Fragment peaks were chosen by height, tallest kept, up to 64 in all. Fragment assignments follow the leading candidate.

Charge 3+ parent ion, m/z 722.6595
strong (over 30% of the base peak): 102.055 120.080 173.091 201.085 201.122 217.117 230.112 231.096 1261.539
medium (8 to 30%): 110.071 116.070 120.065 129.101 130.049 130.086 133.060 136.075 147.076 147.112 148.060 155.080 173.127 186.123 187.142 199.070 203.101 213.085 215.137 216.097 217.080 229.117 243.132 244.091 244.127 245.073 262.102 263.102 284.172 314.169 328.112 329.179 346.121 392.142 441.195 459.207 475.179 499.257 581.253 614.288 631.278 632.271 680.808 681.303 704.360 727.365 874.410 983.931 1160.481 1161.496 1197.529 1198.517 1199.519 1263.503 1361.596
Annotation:
ion	m/z
y1 +K	147.112
y2 +H	284.172
y4 +SQ	499.257
y5 +D	614.288
y6 +I	727.365
y7 +M[Oxidation]	874.410
y10 +GND	1160.481
y11 +T	1261.539
y11++	631.278
y12++ +V	680.808
b2 +AE	201.085
y1-H2O	129.101
y1-NH3	130.086
a2	173.091
internal DET-H2O	328.112
internal DET	346.121
internal EFD	392.142
internal DETL	459.207
imm. E	102.055
imm. H	110.071
imm. F	120.080
y12++ M+1	681.303
Ranking:
* AEFDETLVTGNDM[Oxidation]IDSQHK (firm)
Calculated monoisotopic mass: 2164.9583 Da
From protein: Hemerythrin family protein (GXM18_00010, A0ABX6J1R2)
Observed mass: 2164.957 Da

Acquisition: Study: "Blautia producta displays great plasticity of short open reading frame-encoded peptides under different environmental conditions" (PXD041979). Sample from Blautia producta ATCC 27340 = DSM 2950. The sample: strain: DSM 2950; genome: CP039126; material: cells; time: exponential phase; medium: YCFA; extract: low-molecular-weight fraction, basic depletion (ACN/TEAB). The digesting enzyme was trypsin. Fragment ions were generated by HCD.